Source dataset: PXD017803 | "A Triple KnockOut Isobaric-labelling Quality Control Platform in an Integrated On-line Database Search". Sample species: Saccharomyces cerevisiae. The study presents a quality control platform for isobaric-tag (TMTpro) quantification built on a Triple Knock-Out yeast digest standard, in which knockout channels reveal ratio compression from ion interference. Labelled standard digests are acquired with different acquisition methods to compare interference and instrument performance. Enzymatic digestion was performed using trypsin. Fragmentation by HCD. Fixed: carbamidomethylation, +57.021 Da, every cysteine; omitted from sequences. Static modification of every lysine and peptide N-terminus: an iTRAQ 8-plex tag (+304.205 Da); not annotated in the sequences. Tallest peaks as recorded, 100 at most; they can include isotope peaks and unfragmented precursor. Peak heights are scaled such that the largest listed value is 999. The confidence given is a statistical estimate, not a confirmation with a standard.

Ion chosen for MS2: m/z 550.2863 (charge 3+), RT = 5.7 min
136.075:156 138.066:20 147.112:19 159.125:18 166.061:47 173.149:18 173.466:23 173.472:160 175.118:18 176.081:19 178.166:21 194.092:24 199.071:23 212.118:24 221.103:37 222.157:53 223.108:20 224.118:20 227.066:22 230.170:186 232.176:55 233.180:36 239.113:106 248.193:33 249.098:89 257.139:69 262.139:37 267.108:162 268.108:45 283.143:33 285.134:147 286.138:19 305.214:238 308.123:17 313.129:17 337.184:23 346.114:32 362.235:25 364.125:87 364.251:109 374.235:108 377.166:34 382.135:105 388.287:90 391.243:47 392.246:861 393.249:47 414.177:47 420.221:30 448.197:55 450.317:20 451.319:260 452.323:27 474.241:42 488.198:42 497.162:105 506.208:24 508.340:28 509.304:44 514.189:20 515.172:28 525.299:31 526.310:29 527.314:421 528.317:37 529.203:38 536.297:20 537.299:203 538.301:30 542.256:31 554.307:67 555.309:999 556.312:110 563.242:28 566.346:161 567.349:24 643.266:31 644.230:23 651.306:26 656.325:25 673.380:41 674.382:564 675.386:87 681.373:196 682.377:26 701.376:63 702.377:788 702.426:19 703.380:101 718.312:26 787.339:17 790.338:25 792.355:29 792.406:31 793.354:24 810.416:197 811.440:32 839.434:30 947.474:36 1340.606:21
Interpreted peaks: 136.08: immonium Y, 239.11: int(HE-CO), 249.10: int(HE-H2O), 257.14: int(FH-CO), 267.11: int(HE), 268.11: int(HE) iso1, 285.13: int(FH), 286.14: int(FH) iso1, 305.21: cleaved tag, 364.13: int(HED-H2O), 364.25: a1+, 382.14: int(HED), 392.25: b1+, 393.25: b1+ iso1, 414.18: int(FHE), 420.22: b4++, 448.20: int(YFH), 451.32: y1+, 452.32: y1+ iso1, 474.24: y5++, 497.16: int(HEDD), 527.31: a2+, 528.32: a2+ iso1, 529.20: int(FHED), 537.30: b2-H2O+, 538.30: b2-H2O+ iso1, 542.26: b6++, 555.31: b2+, 556.31: b2+ iso1, 566.35: y2+, 567.35: y2+ iso1, 674.38: a3+, 675.39: a3+ iso1, 681.37: y3+, 682.38: y3+ iso1, 702.38: b3+, 703.38: b3+ iso1, 792.41: y4-H2O+, 810.42: y4+, 811.44: a4+, 839.43: b4+, 947.47: y5+
Putative IDs:
- SYFHEDDK (confident, 99%)
PTMs: only the fixed ones
Molecular formula: C60[13C]14H109N17[15N]2O23
Monoisotopic mass: 1647.8354 Da
Error: +1.0 ppm
Bonds covered: 7 of 7
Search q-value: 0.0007
Source protein: Triosephosphate isomerase (TPI1, P00942)
Protein positions: 100-107
Organism: Saccharomyces cerevisiae